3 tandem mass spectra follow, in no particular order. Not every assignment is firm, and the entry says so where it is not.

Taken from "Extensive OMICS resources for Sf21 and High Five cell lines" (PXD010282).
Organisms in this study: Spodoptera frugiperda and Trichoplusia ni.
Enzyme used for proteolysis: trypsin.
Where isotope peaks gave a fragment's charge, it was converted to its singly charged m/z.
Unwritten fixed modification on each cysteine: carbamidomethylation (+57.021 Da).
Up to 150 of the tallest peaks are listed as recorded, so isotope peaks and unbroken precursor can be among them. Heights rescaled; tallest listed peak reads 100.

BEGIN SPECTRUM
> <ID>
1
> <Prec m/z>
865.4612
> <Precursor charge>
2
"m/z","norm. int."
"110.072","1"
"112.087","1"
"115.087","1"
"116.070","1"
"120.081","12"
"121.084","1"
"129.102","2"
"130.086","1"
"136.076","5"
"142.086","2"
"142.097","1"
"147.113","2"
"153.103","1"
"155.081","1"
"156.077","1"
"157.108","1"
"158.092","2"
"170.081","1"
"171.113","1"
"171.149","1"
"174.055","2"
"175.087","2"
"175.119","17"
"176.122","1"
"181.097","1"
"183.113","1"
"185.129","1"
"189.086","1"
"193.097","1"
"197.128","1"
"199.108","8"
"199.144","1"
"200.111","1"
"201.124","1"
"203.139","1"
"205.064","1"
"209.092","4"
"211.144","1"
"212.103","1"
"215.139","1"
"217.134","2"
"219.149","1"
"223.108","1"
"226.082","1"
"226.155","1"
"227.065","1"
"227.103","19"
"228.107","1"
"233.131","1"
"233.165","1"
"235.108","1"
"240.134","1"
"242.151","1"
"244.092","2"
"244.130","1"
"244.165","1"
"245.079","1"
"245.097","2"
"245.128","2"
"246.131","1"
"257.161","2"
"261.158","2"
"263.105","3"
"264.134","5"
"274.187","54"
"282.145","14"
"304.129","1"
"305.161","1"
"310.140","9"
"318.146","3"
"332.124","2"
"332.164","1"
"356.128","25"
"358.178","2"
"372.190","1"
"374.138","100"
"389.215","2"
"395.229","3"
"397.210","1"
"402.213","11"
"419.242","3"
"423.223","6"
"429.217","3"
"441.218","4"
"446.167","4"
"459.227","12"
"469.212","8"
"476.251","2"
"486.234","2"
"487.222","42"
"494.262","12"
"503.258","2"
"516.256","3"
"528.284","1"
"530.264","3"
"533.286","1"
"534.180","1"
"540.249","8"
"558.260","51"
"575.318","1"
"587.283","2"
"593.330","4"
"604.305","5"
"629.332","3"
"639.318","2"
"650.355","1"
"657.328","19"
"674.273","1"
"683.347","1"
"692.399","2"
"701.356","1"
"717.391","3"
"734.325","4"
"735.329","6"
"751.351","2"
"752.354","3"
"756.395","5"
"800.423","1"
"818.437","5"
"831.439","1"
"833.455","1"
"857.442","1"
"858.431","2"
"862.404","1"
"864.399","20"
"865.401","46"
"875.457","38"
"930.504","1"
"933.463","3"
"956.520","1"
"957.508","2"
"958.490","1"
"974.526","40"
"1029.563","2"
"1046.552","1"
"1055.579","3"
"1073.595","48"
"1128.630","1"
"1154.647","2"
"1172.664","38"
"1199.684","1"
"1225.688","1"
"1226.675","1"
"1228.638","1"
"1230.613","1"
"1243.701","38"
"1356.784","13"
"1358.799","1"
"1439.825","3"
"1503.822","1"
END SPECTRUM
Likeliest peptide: none found

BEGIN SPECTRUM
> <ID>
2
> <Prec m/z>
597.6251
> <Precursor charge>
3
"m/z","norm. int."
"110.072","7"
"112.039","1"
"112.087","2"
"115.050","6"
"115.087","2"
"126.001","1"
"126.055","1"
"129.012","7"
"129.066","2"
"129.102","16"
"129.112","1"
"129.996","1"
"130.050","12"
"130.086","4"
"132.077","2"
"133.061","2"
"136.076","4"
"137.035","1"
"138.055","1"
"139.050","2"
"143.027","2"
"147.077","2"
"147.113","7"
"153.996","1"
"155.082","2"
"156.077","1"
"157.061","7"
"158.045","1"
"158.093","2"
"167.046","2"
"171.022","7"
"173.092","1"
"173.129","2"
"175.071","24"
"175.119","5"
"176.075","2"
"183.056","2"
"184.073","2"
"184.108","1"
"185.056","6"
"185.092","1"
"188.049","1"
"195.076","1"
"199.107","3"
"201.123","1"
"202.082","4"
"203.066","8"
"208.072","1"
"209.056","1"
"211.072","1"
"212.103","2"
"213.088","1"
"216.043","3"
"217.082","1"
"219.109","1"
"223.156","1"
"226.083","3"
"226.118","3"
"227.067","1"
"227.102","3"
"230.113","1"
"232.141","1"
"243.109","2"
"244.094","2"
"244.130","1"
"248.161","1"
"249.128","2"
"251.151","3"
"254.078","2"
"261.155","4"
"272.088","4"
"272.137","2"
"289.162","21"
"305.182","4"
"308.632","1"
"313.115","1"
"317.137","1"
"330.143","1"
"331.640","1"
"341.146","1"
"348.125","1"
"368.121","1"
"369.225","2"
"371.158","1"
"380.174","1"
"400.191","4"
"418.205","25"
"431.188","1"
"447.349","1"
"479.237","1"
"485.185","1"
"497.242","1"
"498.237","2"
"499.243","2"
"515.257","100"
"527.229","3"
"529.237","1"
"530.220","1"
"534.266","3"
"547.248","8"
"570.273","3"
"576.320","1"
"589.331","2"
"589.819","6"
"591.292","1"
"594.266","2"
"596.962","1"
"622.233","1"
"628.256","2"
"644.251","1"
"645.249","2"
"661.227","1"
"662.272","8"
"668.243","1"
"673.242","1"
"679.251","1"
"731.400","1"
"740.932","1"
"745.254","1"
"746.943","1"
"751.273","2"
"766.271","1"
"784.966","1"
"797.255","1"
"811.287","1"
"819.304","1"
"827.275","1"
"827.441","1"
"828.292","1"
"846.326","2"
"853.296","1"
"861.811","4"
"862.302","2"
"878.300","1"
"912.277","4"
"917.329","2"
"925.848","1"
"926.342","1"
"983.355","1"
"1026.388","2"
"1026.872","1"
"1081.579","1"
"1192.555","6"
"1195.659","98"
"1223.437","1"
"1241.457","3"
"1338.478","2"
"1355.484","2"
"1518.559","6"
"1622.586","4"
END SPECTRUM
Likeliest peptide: no peptide assigned

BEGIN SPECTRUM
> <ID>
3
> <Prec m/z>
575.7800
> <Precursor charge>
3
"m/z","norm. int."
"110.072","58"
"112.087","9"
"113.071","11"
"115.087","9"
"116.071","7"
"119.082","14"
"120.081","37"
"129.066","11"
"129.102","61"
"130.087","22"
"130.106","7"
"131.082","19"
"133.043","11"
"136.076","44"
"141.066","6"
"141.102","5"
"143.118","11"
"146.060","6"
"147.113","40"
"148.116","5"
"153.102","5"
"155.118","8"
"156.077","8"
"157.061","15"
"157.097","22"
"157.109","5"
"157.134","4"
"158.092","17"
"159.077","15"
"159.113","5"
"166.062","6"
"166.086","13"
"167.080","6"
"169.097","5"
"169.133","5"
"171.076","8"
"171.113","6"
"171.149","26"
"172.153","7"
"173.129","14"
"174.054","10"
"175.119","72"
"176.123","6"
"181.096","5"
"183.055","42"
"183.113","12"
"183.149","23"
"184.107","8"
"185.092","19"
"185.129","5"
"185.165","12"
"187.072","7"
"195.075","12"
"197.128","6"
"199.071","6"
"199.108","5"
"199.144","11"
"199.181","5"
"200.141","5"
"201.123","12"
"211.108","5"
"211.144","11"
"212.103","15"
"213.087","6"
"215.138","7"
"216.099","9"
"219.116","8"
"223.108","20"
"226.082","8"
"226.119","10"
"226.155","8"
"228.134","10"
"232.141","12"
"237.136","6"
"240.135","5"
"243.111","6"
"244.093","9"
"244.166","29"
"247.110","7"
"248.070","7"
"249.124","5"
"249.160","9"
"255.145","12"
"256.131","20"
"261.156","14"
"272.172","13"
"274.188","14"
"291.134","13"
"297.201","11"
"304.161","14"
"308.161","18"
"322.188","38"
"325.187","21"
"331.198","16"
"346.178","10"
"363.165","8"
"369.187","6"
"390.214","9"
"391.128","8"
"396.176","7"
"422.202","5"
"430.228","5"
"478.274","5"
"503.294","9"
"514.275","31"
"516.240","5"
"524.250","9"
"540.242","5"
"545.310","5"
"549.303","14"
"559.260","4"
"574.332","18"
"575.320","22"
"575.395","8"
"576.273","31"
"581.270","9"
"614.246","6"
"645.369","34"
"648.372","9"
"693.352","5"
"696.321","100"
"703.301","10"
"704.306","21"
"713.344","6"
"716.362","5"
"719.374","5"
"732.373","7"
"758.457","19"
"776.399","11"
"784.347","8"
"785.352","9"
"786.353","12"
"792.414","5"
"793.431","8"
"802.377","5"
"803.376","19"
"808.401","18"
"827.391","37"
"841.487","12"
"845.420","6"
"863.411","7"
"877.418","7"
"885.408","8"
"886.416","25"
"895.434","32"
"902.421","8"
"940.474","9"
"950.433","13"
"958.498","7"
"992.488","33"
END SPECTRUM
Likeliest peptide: no confident match